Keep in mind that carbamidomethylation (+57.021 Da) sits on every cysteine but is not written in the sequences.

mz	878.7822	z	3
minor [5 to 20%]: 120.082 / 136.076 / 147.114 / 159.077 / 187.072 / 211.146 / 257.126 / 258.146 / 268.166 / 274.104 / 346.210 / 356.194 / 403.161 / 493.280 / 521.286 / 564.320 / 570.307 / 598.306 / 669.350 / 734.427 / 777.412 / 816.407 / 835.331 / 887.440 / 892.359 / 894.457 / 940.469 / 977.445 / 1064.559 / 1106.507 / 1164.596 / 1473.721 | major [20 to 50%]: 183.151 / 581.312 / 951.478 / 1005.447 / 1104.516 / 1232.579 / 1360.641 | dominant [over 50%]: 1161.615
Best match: DASFYGGHGIVGAQIPLGCGLAFAQK, 99%
Molecular formula: C119H180N32O34S
Error: +7.1 ppm
Explained intensity: 88%
Bond coverage: 16 of 25
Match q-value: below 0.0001
Marked peaks: y1 at 147.114, y3 at 346.210, y4 at 493.280, y5 at 564.320, y7 at 734.427, y8 at 894.457, y9 at 951.478, y10 at 1064.559, y11 at 1161.615, y11(2+) at 581.312, b2 at 187.072, b3 at 274.104, b9 at 892.359, b10 at 1005.447, b11 at 1104.516, b13 at 1232.579, b14 at 1360.641, b15 at 1473.721, y2-17 at 258.146, b4-18 at 403.161, a2 at 159.077, int IP-28 at 183.151, int IP at 211.146, int GAQ at 257.126, int PLG at 268.166, int VGAQ at 356.194, int PLGCGL at 598.306, imm F at 120.082, imm Y at 136.076

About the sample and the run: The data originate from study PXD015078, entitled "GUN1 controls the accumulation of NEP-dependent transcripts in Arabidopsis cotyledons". Organism(s): Arabidopsis thaliana. Soluble proteins from ground 6 DAS seedlings in HEPES buffer, short SDS-PAGE, in-gel trypsin digestion; nanoLC on a 40 cm C18 column, 60 min gradient, Q Exactive HF DDA (top 30). Recorded for this sample: strain: Col-0; genotype: wild type; material: seedlings (cotyledons); treatment: lincomycin; time: 6 days after sowing; extract: soluble protein fraction. enzyme=trypsin.